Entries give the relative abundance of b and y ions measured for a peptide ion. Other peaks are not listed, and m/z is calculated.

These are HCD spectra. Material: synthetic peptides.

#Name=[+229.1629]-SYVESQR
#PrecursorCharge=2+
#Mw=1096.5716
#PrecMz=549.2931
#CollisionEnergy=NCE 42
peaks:
175.119 (10000) "y1"
303.178 (1100) "y2"
317.202 (3701) "b1"
390.210 (4800) "y3"
480.266 (7598) "b2"
519.252 (1000) "y4"
579.334 (7300) "b3"
618.321 (1400) "y5"
708.377 (7100) "b4"
781.384 (1700) "y6"
795.409 (2400) "b5"
923.467 (1899) "b6"

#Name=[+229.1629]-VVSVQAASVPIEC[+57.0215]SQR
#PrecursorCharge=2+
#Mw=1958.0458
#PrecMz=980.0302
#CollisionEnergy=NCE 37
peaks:
175.119 (3201) "y1"
303.178 (400) "y2"
329.239 (10000) "b1"
390.210 (700) "y3"
428.307 (5698) "b2"
515.339 (7300) "b3"
550.240 (3501) "y4"
614.407 (3201) "b4"
679.283 (600) "y5"
742.466 (4299) "b5"
792.367 (300) "y6"
813.503 (2600) "b6"
884.540 (2500) "b7"
889.420 (5698) "y7"
971.572 (3201) "b8"
988.488 (1100) "y8"
1070.641 (600) "b9"
1075.520 (1899) "y9"
1146.557 (2600) "y10"
1217.594 (2900) "y11"
1345.653 (2500) "y12"
1444.721 (1500) "y13"
1531.753 (3501) "y14"
1630.822 (2300) "y15"

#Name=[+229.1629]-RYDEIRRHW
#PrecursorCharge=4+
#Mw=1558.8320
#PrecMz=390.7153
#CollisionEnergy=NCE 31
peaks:
193.639 (800) "b1^2"
205.097 (900) "y1"
332.684 (10000) "b3^2"
342.156 (800) "y2"
354.868 (200) "b6^3"
384.225 (2800) "y5^2"
386.271 (400) "b1"
397.206 (3401) "b4^2"
406.902 (3799) "b7^3"
448.746 (800) "y6^2"
452.588 (1200) "b8^3"
453.748 (300) "b5^2"
506.260 (700) "y7^2"
531.798 (1100) "b6^2"
587.791 (300) "y8^2"
609.849 (600) "b7^2"
664.362 (900) "b3"
793.404 (500) "b4"
1062.589 (200) "b6"